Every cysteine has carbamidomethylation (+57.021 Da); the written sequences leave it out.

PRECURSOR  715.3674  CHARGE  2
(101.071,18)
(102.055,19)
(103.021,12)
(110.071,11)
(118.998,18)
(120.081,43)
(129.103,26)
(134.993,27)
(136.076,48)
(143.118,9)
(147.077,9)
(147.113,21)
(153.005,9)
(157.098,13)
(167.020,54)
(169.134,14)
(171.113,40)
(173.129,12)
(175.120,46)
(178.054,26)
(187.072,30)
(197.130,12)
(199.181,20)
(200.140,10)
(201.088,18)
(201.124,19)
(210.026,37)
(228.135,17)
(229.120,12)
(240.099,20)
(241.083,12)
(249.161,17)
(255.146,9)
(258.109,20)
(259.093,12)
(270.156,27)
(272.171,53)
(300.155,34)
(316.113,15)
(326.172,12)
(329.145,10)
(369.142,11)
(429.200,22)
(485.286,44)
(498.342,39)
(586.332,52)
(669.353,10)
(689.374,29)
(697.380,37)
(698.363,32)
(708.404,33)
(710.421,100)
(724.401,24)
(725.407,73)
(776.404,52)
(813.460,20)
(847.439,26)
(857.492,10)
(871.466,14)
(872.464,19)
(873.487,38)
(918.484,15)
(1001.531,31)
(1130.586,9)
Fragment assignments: none
Interpretation: not identified

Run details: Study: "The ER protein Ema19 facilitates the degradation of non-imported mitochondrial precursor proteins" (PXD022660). Species in the dataset: Chlamydomonas reinhardtii and Saccharomyces cerevisiae. Experimental condition: material: cell lysate; medium: full medium with 2% glucose; extract: GFP-Trap co-immunoprecipitation, on-bead tryptic digest. The protease used was trypsin. Acquisition was done on Q Exactive HF. The peak lists were processed by MaxQuant, which moves fragments of known charge to their 1+ m/z.